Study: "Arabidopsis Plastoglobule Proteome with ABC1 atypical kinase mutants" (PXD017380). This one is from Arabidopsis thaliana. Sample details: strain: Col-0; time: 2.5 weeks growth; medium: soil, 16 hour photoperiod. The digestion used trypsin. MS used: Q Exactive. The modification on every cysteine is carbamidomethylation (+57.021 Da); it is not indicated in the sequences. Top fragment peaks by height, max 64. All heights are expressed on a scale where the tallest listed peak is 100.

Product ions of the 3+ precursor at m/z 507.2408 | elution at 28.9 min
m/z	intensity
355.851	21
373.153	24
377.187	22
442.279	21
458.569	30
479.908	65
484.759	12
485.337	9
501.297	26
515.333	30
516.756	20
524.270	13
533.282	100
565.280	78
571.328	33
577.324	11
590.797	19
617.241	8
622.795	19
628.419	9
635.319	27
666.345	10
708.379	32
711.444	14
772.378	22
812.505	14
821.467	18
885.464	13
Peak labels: y5+ (635.319) | y6+ (772.378) | y7+ (885.464) | y8++ (516.756) | y9++ (565.280) | y9+++ (377.187) | y10++ (622.795) | y4-CH4SO+ (442.279) | y6-CH4SO+ (708.379) | y7-CH4SO+ (821.467) | y9-CH4SO++ (533.282) | y10-CH4SO++ (590.797) | b3-H2O+ (373.153) | b5-H2O+ (617.241)
Plausible peptides: {"QFDPM[+15.9949]LHEAIM[+15.9949]R": "99%"}
Modified residues: oxidation on M5 and oxidation on M11
Calculated mass: 1518.6959 Da
Error: +3.1 ppm
Share of listed intensity explained: 59%
Precursor neutral mass: 1518.701 Da
Stretches of unproven order: Q1-F2, E8-R12